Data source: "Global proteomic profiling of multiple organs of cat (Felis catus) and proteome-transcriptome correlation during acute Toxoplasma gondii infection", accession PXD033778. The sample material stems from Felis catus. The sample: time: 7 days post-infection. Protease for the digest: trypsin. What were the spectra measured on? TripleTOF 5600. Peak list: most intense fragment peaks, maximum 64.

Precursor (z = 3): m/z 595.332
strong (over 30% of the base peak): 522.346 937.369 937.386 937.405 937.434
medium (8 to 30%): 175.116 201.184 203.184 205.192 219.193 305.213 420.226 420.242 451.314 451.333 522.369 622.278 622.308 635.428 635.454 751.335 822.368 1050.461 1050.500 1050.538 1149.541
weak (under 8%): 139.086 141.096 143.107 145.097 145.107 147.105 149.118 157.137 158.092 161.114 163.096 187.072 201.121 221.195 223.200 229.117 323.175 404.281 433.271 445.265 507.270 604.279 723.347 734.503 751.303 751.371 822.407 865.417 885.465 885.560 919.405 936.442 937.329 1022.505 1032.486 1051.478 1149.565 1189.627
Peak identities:
451.314 → y1 +K[iTRAQ8plex]
522.346 → y2 +A
635.428 → y3 +L
734.503 → y4 +V
420.242 → b1 +[iTRAQ8plex]-D
507.270 → b2 +S
622.308 → b3 +D
751.335 → b4 +E
822.368 → b5 +A
937.405 → b6 +D
1050.500 → b7 +L
1149.565 → b8 +V
604.279 → b3-18
919.405 → b6-18
1032.486 → b7-18
723.347 → a4
305.213 → intact tag
Interpretation: [iTRAQ8plex]-DSDEADLVLAK[iTRAQ8plex]
Certainty: near certain, 99%
Modified residues: an iTRAQ 8-plex tag on the N-terminus and an iTRAQ 8-plex tag on K11
Elemental formula: C63[13C]14H130N18[15N]2O27
Cleavages seen: 10 of 10
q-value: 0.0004
Observed mass: 1782.974 Da